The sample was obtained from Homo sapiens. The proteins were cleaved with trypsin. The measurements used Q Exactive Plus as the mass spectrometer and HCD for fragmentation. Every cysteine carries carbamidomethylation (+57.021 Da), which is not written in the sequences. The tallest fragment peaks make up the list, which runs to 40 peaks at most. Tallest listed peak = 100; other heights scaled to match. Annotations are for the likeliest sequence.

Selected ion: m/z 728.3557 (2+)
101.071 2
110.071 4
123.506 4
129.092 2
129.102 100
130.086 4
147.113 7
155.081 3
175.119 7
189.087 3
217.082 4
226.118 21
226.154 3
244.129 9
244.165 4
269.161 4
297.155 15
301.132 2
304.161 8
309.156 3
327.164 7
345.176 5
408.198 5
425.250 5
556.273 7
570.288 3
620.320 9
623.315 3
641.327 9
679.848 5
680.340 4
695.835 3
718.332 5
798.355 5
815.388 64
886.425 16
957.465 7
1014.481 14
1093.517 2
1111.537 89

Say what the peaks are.
155.081  PG internal
175.119  y(1)
189.087  a(2)
217.082  b(2)
226.118  PGA internal
226.154  KP internal
244.129  DK internal
297.155  PGAA internal
304.161  y(2)
327.164  b(3)-H2O
345.176  b(3)
408.198  y(7)²⁺
556.273  y(11)²⁺
570.288  b(6)
620.320  y(12)²⁺
623.315  b(7)-H2O
641.327  b(7)
718.332  y(6)
798.355  y(7)-NH3
815.388  y(7)
886.425  y(8)
957.465  y(9)
1014.481  y(10)
1093.517  y(11)-H2O
1111.537  y(11)

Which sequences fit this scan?
TDKPGAAPPSTEER
Est. probability: 0.99
Other possibilities: none

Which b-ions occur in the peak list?
b2, b3, b6 and b7.

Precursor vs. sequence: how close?
The theoretical value, m/z 728.3573, yields a relative error of -2.3 ppm.